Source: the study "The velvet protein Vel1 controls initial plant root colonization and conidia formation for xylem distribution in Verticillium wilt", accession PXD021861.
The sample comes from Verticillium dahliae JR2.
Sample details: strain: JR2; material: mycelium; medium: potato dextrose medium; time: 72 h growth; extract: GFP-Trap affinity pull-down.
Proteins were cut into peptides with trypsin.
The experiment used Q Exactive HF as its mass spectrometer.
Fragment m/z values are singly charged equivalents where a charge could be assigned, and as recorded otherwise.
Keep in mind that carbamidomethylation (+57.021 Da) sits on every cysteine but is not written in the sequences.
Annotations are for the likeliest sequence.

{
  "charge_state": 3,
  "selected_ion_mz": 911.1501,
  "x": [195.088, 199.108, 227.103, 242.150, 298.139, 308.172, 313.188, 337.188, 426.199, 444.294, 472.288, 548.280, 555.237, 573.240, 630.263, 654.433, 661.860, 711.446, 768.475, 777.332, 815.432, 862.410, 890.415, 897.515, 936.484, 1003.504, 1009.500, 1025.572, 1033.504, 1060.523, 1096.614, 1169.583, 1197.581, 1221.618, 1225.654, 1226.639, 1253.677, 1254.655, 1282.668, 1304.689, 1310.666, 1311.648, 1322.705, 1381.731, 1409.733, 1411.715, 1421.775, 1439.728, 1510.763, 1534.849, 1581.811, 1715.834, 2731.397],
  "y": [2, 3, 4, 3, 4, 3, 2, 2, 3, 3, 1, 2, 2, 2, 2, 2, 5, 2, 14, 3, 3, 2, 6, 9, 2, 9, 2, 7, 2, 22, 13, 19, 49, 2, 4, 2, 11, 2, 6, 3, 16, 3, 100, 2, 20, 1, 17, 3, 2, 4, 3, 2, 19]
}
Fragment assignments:
- y_4, 444.294
- y_6 +PI, 654.433
- y_7 +G, 711.446
- y_8 +G, 768.475
- y_9 +E, 897.515
- y_10 +Q, 1025.572
- y_11 +A, 1096.614
- y_12 +E, 1225.654
- y_13 +P, 1322.705
- y_13 2+, 661.860
- y_14 +V, 1421.775
- y_15 +I, 1534.849
- b_6, 573.240
- b_7 +G, 630.263
- b_8 +F, 777.332
- b_9 +L, 890.415
- b_10 +I, 1003.504
- b_11 +G, 1060.523
- b_12 +H, 1197.581
- b_13 +I, 1310.666
- b_14 +V, 1409.733
- y_13-H2O, 1304.689
- b_6-H2O, 555.237
- a_12, 1169.583
- a_13, 1282.668
- a_14, 1381.731
- internal-HG, 195.088
- internal-PE-CO, 199.108
- internal-PE, 227.103
- internal-PEA, 298.139
- internal-IGH, 308.172
- internal-PEAQ, 426.199
Top hit: FSGGSHGFLIGHIVPEAQEGGPIGLVR
Posterior probability: 99%
PTMs: none
Precursor mass error: +1.6 ppm
Backbone bonds with an ion: 17 of 26
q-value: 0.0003
From protein: dihydroxy-acid dehydratase (BJF96_g9624, A0A2J8EUI6)
Species: Verticillium dahliae
Neutral mass: 2730.428 Da
Stretches of unproven order: F1-H6, P22-I23, G24-R27